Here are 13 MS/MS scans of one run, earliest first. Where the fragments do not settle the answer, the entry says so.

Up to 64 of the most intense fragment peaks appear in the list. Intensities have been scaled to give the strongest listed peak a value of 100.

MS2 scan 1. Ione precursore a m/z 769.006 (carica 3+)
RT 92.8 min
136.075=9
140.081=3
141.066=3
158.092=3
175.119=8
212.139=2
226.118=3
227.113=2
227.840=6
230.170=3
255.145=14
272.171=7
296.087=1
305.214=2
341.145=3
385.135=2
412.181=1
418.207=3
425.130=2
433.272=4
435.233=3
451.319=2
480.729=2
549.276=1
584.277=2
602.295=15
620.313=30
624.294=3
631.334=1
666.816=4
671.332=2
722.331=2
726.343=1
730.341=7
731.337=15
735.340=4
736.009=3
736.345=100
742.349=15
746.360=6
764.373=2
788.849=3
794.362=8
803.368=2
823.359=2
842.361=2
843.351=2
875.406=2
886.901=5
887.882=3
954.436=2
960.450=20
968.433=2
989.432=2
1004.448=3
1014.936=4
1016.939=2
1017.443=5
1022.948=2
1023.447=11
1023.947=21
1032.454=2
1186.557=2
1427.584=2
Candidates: {"[TMTpro]-QESDEES[Phospho]RPQN[Deamidated]ANYPR": "strong, 90%"}
Chemical formula: C85[13C]7H143N26[15N]2O39P | Theoretical neutral mass: 2303.9980 Da | Taxon: Homo sapiens
Fragment matches:
136.08 immonium Y
158.09 y1-NH3
175.12 y1
226.12 int PQ
255.15 y2-NH3
272.17 y2
305.21 tag ion
341.15 int PQN[Deamidated]
412.18 int PQN[Deamidated]A
418.21 y3-NH3
433.27 b1
435.23 y3
480.73 y8++
549.28 y4
620.31 y5
624.29 b8-H3PO4++
631.33 b3-H2O
722.33 y12-H3PO4++
735.34 y6
736.35 prec-H3PO4+++
746.36 b4-H2O
764.37 b4
794.36 b11-H3PO4++
823.36 y14-H3PO4++
843.35 b11++
875.41 b5-H2O
886.90 b13-H3PO4++
887.88 y15-H3PO4++
960.45 y8
968.43 b14-H3PO4++
1004.45 b6-H2O

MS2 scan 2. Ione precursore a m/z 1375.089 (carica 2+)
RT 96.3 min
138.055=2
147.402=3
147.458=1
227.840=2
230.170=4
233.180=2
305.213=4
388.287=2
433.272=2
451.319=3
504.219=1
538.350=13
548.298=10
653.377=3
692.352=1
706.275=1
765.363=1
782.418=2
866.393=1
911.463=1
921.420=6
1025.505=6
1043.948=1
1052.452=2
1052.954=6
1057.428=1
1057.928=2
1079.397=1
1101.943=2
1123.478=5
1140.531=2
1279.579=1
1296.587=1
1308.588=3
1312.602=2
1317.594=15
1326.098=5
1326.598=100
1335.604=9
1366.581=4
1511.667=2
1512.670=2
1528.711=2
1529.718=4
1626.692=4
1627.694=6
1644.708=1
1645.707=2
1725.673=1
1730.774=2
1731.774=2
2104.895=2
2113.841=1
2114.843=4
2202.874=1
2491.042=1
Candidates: {"[TMTpro]-QN[Deamidated]GSNDSDRY[Phospho]SDNEEDSK[TMTpro]": "strong, 90%"}
Chemical formula: C94[13C]14H168N27[15N]4O50P | Theoretical neutral mass: 2748.1645 Da | Taxon: Homo sapiens
Fragment matches:
305.21 tag ion
433.27 b1
451.32 y1
538.35 y2
548.30 b2
653.38 y3
692.35 b4
782.42 y4
911.46 y5
921.42 b6
1025.51 y6
1123.48 b8
1140.53 y7
1279.58 b9
1326.10 prec-H3PO4++
1366.58 prec-NH3++
1626.69 y10
1627.69 y10 iso1

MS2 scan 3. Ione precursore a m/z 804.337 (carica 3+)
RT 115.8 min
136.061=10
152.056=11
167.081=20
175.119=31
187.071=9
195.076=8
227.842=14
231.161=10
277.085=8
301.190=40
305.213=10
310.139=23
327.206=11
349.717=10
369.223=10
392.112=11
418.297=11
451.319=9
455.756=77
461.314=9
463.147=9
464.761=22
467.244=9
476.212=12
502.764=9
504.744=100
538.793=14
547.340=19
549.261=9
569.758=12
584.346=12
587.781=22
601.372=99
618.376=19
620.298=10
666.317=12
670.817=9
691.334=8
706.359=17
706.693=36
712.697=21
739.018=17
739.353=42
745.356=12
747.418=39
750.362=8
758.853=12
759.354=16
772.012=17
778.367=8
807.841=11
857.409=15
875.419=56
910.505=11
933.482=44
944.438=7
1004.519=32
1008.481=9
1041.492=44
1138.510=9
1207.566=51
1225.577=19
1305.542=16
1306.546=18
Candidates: {"[TMTpro]-RAS[Phospho]PPDPS[Phospho]PS[Phospho]PSAASASER": "very strong, 98%"}
Chemical formula: C84[13C]7H151N26[15N]2O42P3 | Theoretical neutral mass: 2409.9929 Da | Taxon: Homo sapiens
Fragment matches:
175.12 y1
231.16 b1++
301.19 b3-H3PO4++
305.21 tag ion
310.14 int PPD
349.72 b4-H3PO4++
455.76 b6-H3PO4++
461.31 b1
504.74 b6++
549.26 y5
587.78 b8-H3PO4++
601.37 b3-H3PO4
620.30 y6
691.33 y7
778.37 y8
807.84 y16-H3PO4++
857.41 y9-H2O
875.42 y9
910.51 b6-H3PO4
944.44 y10-H3PO4
1008.48 b6
1041.49 y11-H3PO4
1305.54 y13-H3PO4
1306.55 y13-H3PO4 iso1

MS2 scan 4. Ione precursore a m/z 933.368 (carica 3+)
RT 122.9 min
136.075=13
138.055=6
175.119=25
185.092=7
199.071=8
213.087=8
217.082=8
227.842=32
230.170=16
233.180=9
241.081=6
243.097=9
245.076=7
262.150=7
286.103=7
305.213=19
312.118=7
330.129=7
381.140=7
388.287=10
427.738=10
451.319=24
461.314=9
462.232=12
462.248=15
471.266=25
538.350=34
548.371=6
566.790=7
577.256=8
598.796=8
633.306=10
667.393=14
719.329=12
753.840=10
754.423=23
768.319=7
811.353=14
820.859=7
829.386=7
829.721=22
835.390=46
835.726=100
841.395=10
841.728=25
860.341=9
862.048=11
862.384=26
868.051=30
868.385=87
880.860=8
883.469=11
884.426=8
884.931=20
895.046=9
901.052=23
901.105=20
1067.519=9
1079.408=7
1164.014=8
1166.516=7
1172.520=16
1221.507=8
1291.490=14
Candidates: {"[TMTpro]-RTYES[Phospho]GSES[Phospho]GDS[Phospho]DESESK[TMTpro]": "weak, 50%", "[TMTpro]-RTYES[Phospho]GS[Phospho]ESGDS[Phospho]DESESK[TMTpro]": "weak, 40%"}
Positional isomers that this scan does not fully resolve.
Taxon: Homo sapiens
Fragment matches, taking the likeliest candidate:
136.08 immonium Y
305.21 tag ion
427.74 b4++
451.32 y1
461.31 b1
462.25 b5-H3PO4++
538.35 y2
598.80 b8-H3PO4++
667.39 y3
754.42 y4
768.32 b11-H3PO4++
883.47 y5
1067.52 y7-H3PO4

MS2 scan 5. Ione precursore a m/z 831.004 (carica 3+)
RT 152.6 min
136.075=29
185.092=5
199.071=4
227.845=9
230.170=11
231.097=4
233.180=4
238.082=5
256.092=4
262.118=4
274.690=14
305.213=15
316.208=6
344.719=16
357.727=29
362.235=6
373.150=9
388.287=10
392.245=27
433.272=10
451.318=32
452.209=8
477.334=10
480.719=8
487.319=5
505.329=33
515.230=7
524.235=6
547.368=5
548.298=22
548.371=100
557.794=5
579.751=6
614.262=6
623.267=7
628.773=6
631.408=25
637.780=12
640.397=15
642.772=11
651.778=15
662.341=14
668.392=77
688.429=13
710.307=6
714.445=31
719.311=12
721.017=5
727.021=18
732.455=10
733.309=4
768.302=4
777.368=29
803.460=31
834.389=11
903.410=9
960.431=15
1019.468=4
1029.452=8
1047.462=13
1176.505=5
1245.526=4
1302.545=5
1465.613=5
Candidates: {"[TMTpro]-GADNDGS[Phospho]GSES[Phospho]GYTT[Phospho]PK[TMTpro]": "moderate, 70%", "[TMTpro]-GADNDGS[Phospho]GSESGY[Phospho]TT[Phospho]PK[TMTpro]": "very weak, 25%"}
Positional isomers that this scan does not fully resolve.
Taxon: Homo sapiens
Fragment matches, taking the likeliest candidate:
136.08 immonium Y
274.69 y2++
305.21 tag ion
316.21 y3-H3PO4++
362.24 b1
433.27 b2
451.32 y1
548.30 b3
548.37 y2
631.41 y3-H3PO4
662.34 b4
732.46 y4-H3PO4
777.37 b5
834.39 b6
903.41 b7-H3PO4
960.43 b8-H3PO4
1047.46 b9-H3PO4
1176.51 b10-H3PO4

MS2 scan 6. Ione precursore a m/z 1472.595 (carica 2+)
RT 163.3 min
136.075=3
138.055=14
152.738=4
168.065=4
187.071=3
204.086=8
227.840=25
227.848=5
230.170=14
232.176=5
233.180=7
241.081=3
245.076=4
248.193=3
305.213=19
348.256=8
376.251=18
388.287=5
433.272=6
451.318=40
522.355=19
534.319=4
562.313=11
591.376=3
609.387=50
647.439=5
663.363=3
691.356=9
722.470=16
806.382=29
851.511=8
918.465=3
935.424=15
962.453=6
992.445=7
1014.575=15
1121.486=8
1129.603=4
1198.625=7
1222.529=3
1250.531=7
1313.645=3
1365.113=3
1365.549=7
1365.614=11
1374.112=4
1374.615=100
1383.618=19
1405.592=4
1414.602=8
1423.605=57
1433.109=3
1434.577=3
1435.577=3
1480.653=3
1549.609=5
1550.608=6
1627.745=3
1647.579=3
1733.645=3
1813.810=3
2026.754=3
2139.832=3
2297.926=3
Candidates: {"[TMTpro]-AGEEDEGEEDS[Phospho]DS[Phospho]DYEISAK[TMTpro] at M+1": "very strong, 99%"}
Chemical formula: C102[13C]14H179N23[15N]4O57P2 | Theoretical neutral mass: 2942.1764 Da | Taxon: Homo sapiens
Fragment matches:
136.08 immonium Y
187.07 int GE
245.08 int ED
305.21 tag ion
348.26 a1
376.25 b1
433.27 b2
451.32 y1
522.36 y2
534.32 a3
562.31 b3
591.38 y3-H2O
609.39 y3
663.36 a4
691.36 b4
722.47 y4
806.38 b5
851.51 y5
935.42 b6
992.45 b7
1014.58 y6
1121.49 b8
1129.60 y7
1198.63 y8-H3PO4
1222.53 a9
1250.53 b9
1313.65 y9-H3PO4
1365.55 b10
1434.58 b11-H3PO4
1435.58 b11-H3PO4 iso1
1480.65 y10-H3PO4
1549.61 b12-H3PO4
1550.61 b12-H3PO4 iso1
1647.58 b12

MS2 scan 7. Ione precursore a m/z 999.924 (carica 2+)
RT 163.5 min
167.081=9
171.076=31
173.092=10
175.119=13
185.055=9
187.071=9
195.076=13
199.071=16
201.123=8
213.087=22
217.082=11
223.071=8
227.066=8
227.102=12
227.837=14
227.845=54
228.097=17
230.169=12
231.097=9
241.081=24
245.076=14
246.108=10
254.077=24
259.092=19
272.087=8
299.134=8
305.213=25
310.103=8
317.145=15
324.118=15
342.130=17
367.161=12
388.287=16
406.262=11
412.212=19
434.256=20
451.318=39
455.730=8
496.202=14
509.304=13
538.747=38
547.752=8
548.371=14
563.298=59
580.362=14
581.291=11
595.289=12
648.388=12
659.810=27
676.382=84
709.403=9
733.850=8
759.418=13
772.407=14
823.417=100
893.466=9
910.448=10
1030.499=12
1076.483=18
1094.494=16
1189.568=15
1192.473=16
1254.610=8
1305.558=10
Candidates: {"[TMTpro]-EELM[Oxidation]SS[Phospho]DLEETAGST": "very strong, 98%"}
Chemical formula: C71[13C]7H129N16[15N]2O38PS | Theoretical neutral mass: 1997.8349 Da | Taxon: Homo sapiens | Termini: one end was not made by the enzyme
Fragment matches:
246.11 y3-H2O
305.21 tag ion
317.15 y4-H2O
406.26 a1
434.26 b1
563.30 b2
648.39 a3
676.38 b3
759.42 b4-CH4SO
823.42 b4
910.45 b5
1094.49 b7-H3PO4
1192.47 b7
1305.56 b8

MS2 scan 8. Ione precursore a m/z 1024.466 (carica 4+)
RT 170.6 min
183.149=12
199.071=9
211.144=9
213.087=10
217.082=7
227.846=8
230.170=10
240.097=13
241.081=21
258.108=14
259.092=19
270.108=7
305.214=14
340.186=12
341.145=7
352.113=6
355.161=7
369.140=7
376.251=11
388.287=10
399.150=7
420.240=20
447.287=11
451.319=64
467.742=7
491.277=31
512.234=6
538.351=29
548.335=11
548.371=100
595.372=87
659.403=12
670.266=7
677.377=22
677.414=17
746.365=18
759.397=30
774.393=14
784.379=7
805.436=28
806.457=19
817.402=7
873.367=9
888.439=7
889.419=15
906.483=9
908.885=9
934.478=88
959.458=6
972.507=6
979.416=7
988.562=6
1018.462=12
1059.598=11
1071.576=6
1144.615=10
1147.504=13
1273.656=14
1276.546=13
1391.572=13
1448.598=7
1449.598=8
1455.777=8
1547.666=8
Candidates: {"[TMTpro]-AATEQEPLEGTEQTLDAEEEQEESEEAAC[Trioxidation]GSK[TMTpro]": "weak, 40%", "none of these": "weak, 60%"}
Fragment matches:
305.21 tag ion
340.19 int EPL
355.16 int QEP
376.25 b1
447.29 b2
451.32 y1
538.35 y2
548.34 b3
595.37 y3
677.38 b4
746.37 y4
805.44 b5
817.40 y5
888.44 y6
906.48 a6
934.48 b6
1144.62 b8
1273.66 b9

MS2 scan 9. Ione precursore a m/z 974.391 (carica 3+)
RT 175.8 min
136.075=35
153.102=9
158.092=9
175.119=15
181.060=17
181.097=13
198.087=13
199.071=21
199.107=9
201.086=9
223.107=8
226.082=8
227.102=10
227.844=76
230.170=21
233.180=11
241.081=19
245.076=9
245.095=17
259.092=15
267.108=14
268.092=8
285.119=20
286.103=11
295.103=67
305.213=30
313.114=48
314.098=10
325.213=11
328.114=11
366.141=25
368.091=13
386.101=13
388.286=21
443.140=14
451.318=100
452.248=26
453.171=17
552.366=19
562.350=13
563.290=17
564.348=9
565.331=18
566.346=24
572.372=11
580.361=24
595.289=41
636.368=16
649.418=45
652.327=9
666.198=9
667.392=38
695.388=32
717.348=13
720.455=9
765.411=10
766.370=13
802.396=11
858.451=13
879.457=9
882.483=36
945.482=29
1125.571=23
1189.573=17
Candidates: {"[TMTpro]-M[Oxidation]LAES[Phospho]DES[Phospho]GDEES[Phospho]VSQTDK[TMTpro]": "strong, 85%", "none of these": "very weak, 15%"}
Chemical formula: C96[13C]14H182N23[15N]4O56P3S | Theoretical neutral mass: 2920.1508 Da | Taxon: Homo sapiens
Fragment matches:
305.21 tag ion
451.32 y1
452.25 b1
565.33 b2
566.35 y2
572.37 b3-CH4SO
636.37 b3
667.39 y3
765.41 b4
882.48 y5

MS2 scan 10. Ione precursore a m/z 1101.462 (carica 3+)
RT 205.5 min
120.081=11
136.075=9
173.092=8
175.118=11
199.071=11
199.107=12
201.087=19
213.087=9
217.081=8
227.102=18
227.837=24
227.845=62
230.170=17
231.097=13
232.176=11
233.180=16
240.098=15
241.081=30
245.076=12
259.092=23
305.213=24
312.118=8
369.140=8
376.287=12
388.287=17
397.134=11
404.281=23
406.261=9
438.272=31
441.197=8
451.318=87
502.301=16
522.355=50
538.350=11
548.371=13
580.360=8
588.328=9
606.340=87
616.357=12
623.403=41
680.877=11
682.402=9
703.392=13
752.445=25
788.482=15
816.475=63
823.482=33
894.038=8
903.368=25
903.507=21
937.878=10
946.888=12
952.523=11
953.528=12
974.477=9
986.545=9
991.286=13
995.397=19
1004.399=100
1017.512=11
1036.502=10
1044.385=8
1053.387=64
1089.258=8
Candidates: {"[TMTpro]-VSDPIST[Phospho]S[Phospho]ES[Phospho]SEEEEEAEAETAK[TMTpro]": "very weak, 25%", "[TMTpro]-VSDPIST[Phospho]SES[Phospho]S[Phospho]EEEEEAEAETAK[TMTpro]": "very weak, 25%", "[TMTpro]-VSDPIST[Phospho]S[Phospho]ESS[Phospho]EEEEEAEAETAK[TMTpro]": "very weak, 20%", "[TMTpro]-VSDPISTS[Phospho]ES[Phospho]S[Phospho]EEEEEAEAETAK[TMTpro]": "very weak, 20%"}
Positional isomers that this scan does not fully resolve.
Taxon: Homo sapiens
Fragment matches, taking the likeliest candidate:
305.21 tag ion
376.29 a1
404.28 b1
451.32 y1
522.36 y2
588.33 b3-H2O
606.34 b3
623.40 y3
703.39 b4
752.45 y4
788.48 a5
816.48 b5
823.48 y5
903.51 b6
952.52 y6
953.53 y6 iso1
986.55 b7-H3PO4

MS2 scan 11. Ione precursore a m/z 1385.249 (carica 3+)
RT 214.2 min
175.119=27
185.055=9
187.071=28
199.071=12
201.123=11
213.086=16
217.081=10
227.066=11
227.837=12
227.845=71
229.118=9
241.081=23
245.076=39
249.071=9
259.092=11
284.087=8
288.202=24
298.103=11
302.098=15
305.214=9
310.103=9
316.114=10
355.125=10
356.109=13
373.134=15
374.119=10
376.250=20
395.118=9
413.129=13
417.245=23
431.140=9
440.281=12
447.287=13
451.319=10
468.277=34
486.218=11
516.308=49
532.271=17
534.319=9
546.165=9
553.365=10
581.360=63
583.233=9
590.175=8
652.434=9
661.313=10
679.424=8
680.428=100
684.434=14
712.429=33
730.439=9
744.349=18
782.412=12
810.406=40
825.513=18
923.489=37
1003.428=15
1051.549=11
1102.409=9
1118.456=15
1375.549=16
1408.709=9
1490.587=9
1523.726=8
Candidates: {"[TMTpro]-AAS[Phospho]PVLQEDIDIEGVQSEGQDN[Deamidated]GAEDSGDT[Phospho]EDELR": "strong, 90%"}
Chemical formula: C156[13C]7H260N42[15N]2O78P2 | Theoretical neutral mass: 4152.7382 Da | Taxon: Homo sapiens
Fragment matches:
175.12 y1
288.20 y2
298.10 int AED-H2O
305.21 tag ion
316.11 int AED
355.13 int QED-H2O
356.11 int EDE-H2O
373.13 int QED
374.12 int EDE
376.25 b1
417.25 y3
447.29 b2
486.22 int LQED
516.31 b3-H3PO4
532.27 y4
661.31 y5
712.43 b5-H3PO4
744.35 y6-H3PO4
782.41 a5
810.41 b5
825.51 b6-H3PO4
923.49 b6
1003.43 y9-H3PO4
1051.55 b7
1118.46 y10-H3PO4
1375.55 y13-H3PO4
1408.71 b10
1490.59 y14-H3PO4
1523.73 b11

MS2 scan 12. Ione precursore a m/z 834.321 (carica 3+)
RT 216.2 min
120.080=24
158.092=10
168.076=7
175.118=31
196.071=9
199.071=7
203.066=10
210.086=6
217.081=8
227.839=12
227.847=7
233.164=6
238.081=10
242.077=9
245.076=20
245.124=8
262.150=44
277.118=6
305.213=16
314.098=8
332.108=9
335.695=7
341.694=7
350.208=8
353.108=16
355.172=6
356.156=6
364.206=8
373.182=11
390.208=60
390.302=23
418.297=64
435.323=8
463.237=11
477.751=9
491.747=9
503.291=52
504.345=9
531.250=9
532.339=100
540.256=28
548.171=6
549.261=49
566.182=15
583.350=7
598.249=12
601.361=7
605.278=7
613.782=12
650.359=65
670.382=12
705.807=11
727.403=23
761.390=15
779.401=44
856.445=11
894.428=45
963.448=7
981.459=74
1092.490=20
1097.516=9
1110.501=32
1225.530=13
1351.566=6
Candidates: {"[TMTpro]-INS[Phospho]S[Phospho]GES[Phospho]GDESDEFLQSR": "strong, 95%"}
Chemical formula: C86[13C]7H149N24[15N]2O48P3 | Theoretical neutral mass: 2499.9406 Da | Taxon: Homo sapiens
Fragment matches:
120.08 immonium F
158.09 y1-NH3
175.12 y1
199.07 int ES-H2O
203.07 int SD
217.08 int ES
245.08 int DE
245.12 y2-NH3
262.15 y2
277.12 int EF
305.21 tag ion
314.10 int DES-H2O
332.11 int DES
373.18 y3-NH3
390.21 y3
390.30 a1
418.30 b1
503.29 y4
504.35 a2
532.34 b2
601.36 b3-H3PO4
650.36 y5
761.39 y6-H2O
779.40 y6
894.43 y7
963.45 y8-H2O
981.46 y8
1092.49 y9-H2O
1110.50 y9
1225.53 y10
1351.57 y12-H3PO4

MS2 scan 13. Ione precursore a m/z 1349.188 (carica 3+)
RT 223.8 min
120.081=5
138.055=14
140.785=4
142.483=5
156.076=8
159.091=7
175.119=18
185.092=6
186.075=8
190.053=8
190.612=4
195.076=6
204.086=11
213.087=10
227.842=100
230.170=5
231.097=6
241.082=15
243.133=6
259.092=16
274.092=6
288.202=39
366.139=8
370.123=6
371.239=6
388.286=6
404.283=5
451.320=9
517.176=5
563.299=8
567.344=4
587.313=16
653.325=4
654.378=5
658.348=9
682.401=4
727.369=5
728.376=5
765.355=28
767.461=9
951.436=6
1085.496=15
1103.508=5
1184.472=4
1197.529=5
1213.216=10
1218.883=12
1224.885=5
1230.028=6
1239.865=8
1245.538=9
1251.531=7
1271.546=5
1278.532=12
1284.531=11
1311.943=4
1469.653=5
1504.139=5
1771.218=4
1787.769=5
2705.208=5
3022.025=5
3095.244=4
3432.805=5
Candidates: {"[TMTpro]-EESDWPAS[Phospho]GSSS[Phospho]PLRGESAADS[Phospho]DGWDS[Phospho]APSDLR": "very weak, 10%", "[TMTpro]-EESDWPAS[Phospho]GSSS[Phospho]PLRGES[Phospho]AADSDGWDS[Phospho]APSDLR": "very weak, 5%", "[TMTpro]-EESDWPASGSSS[Phospho]PLRGES[Phospho]AADS[Phospho]DGWDS[Phospho]APSDLR": "very weak, 5%", "[TMTpro]-EESDWPASGS[Phospho]SS[Phospho]PLRGESAADS[Phospho]DGWDS[Phospho]APSDLR": "very weak, 5%", "none of these": "moderate, 75%"}
Positional isomers that this scan does not fully resolve.
Fragment matches, taking the likeliest candidate:
159.09 immonium W
175.12 y1
288.20 y2
563.30 b2
587.31 y5
658.35 y6
727.37 y7-H3PO4
765.36 b4
951.44 b5
1085.50 y10-H3PO4

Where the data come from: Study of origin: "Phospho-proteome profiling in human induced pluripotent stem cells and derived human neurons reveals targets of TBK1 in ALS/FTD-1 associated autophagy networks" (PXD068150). This sample is of Homo sapiens origin. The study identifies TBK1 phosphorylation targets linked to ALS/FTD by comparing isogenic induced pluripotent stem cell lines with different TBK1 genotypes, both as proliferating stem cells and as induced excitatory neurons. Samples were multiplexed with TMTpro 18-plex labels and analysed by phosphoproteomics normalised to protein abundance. Sample details: method: TMTpro 18-plex, Orbitrap HCD MS2. The peptides result from digestion with trypsin. Fragmentation | HCD.